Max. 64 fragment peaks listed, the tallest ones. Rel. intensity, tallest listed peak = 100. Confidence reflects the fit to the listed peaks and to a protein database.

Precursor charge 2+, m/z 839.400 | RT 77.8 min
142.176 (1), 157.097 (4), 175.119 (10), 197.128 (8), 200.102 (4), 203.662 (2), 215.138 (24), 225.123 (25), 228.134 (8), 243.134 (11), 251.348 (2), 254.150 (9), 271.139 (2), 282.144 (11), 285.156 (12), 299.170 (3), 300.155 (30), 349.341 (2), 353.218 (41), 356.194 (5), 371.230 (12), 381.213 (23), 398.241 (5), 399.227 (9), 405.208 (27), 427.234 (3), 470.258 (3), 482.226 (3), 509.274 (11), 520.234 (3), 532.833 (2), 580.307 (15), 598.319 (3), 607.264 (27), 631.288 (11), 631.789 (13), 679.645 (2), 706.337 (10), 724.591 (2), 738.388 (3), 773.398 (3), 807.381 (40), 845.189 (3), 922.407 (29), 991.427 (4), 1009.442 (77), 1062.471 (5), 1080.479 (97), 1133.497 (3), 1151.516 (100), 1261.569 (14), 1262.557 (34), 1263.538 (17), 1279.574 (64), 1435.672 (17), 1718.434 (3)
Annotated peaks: y1 +R = 175.119, y3 +TE = 405.208, y4 +D = 520.234, y5 +S = 607.264, y6 +V = 706.337, y7 +T = 807.381, y8 +D = 922.407, y9 +S = 1009.442, y10 +A = 1080.479, y11 +A = 1151.516, y12 +Q = 1279.574, y14 +GV = 1435.672, b2 +EL = 243.134, b3 +G = 300.155, b4 +V = 399.227, b6 +QA = 598.319, y9-H2O = 991.427, y10-H2O = 1062.471, y11-H2O = 1133.497, y12-H2O = 1261.569, y12-NH3 = 1262.557, y12-H2O^2+ = 631.288, b2-H2O = 225.123, b3-H2O = 282.144, b4-H2O = 381.213, b5-H2O = 509.274, b6-H2O = 580.307, a2 = 215.138, a4 = 371.230, int GV = 157.097, int QA = 200.102, int VQ = 228.134, int QAA = 271.139, int GVQ = 285.156, int VQA = 299.170, int GVQA = 356.194, int LGVQ = 398.241, y12-H2O^2+ iso1 = 631.789
ID: ELGVQAASDTVSDTER
Certainty: secure
Mods: none
Calculated mass: 1676.7853 Da
Bonds covered: 13 of 15
Observed mass: 1676.785 Da
Order not shown by the fragments: E1-L2, T14-E15

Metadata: The sample: organism: Bdellovibrio bacteriovorus; material: cells; extract: whole cell extract; method: Q Exactive, HCD, 120 min gradient. The enzyme used for digestion was trypsin. Fragment ions were generated by HCD.